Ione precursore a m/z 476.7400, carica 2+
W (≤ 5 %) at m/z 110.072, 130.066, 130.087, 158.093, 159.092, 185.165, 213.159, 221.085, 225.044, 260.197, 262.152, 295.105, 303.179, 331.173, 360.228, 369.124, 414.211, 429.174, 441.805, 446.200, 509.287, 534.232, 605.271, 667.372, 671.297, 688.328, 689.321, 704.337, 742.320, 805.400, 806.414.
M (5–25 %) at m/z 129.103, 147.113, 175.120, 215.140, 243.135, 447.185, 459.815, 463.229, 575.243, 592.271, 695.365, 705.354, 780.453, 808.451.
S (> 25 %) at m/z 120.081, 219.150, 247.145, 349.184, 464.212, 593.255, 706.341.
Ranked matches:
* FVLEN[+0.9840]SSR (confident)
PTMs: deamidation on N5
Monoisotopic mass: 951.4662 Da
Mass error: -0.7 ppm
Share of listed intensity explained: 78%
Cleavages seen: 7 of 7
Source protein: Engulfment and cell motility protein 3 (ELMO3, Q96BJ8)
Position in protein: 385-392
Taxon: Homo sapiens
Neutral mass: 951.465 Da
Residues the ladder does not order: none
Annotated peaks: 120.081 imm(F), 158.093 y1-NH3, 175.120 y1, 185.165 int. VL-CO, 213.159 int. VL, 215.140 int. LE-CO, 219.150 a2, 243.135 int. LE, 247.145 b2, 262.152 y2, 331.173 y3-H2O, 349.184 y3, 360.228 b3, 446.200 y4-H2O, 447.185 y4-NH3, 464.212 y4, 575.243 y5-H2O, 593.255 y5, 688.328 y6-H2O, 706.341 y6, 805.400 y7

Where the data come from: Sample species: Homo sapiens. Proteolysis was carried out with trypsin. Acquired with HCD fragmentation.